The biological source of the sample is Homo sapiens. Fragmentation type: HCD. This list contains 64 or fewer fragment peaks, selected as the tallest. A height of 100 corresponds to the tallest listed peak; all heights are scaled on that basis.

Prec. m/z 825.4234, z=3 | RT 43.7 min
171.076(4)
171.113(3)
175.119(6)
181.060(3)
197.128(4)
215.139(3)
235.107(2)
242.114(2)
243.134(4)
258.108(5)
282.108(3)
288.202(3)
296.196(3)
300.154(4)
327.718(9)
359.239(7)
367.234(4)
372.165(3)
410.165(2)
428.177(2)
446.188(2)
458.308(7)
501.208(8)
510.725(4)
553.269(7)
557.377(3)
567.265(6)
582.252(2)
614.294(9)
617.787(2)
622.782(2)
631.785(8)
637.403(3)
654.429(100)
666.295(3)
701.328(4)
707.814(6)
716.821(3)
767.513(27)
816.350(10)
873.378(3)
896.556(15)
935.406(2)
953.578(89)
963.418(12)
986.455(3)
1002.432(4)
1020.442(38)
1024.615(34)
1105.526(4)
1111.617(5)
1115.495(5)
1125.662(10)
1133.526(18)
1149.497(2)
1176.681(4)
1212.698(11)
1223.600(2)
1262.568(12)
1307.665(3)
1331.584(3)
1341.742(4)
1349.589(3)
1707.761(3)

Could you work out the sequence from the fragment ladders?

With a charge of 3+, the precursor at m/z 825.4234 amounts to 2473.248 Da as a neutral molecule.

y-ion series, C-terminus onward, starting at 19.018 (water plus a proton):
y1 175.119: +156.101 = R
y2 288.202: +113.083 = L/I
y3 359.239: +71.037 = A
y4 458.308: +99.069 = V
y5 557.377: +99.069 = V
y6 654.429: +97.052 = P
y7 767.513: +113.084 = L/I
y8 896.556: +129.043 = E
y9 953.578: +57.022 = G
y10 1024.615: +71.037 = A
y11 1125.662: +101.047 = T
y12 1212.698: +87.036 = S
y13 1341.742: +129.044 = E
Step from the final y ion to the whole peptide (MH+): 1132.51 = a gap (residues unknown)

The b ladder begins at 1.007 (a proton) and is read from the N-terminus:
b2 235.107: +234.100 = a gap that could be A + Y, or F + S, or H + P
b3 372.165: +137.058 = H
b4 501.208: +129.043 = E
b5 614.294: +113.086 = L/I
b6 701.328: +87.034 = S
b7 816.350: +115.022 = D
b8 963.418: +147.068 = F
b9 1020.442: +57.024 = G
b10 1133.526: +113.084 = L/I
b11 1262.568: +129.042 = E
b12 1349.589: +87.021 = S

From these steps alone: <234.100>HELSDFGLESTAGELPVVALR. I and L are not distinguished.

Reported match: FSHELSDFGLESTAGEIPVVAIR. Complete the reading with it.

234.100: FS, 234.100 by calculation
Whole peptide: calculated 2473.249 Da, measured 2473.248.

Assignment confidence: 99%
Ions assigned: y6 at 654.43; y9 at 953.58; b9 at 1020.44; y10 at 1024.62; y7 at 767.51; b10 at 1133.53; y8 at 896.56; b8 at 963.42; b11 at 1262.57; y12 at 1212.70; b7 at 816.35; y11 at 1125.66; y6++ at 327.72; b5 at 614.29; b4 at 501.21; b11++ at 631.79; y4 at 458.31; y3 at 359.24; y1 at 175.12; b10++ at 567.27; internal AGE at 258.11; internal PV at 197.13; b9-H2O at 1002.43; internal EL at 243.13; a10 at 1105.53; b9++ at 510.73; b6 at 701.33; internal GLE at 300.15; y13 at 1341.74; internal PVVA at 367.23; b16 at 1707.76; internal GL at 171.11; y5 at 557.38; b3 at 372.17; b13-H2O++ at 716.82; y6-NH3 at 637.40; b12-H2O++ at 666.30; y2 at 288.20; internal PVV at 296.20; b12-H2O at 1331.58; b12 at 1349.59; internal EL-CO at 215.14; b2 at 235.11; b11-H2O++ at 622.78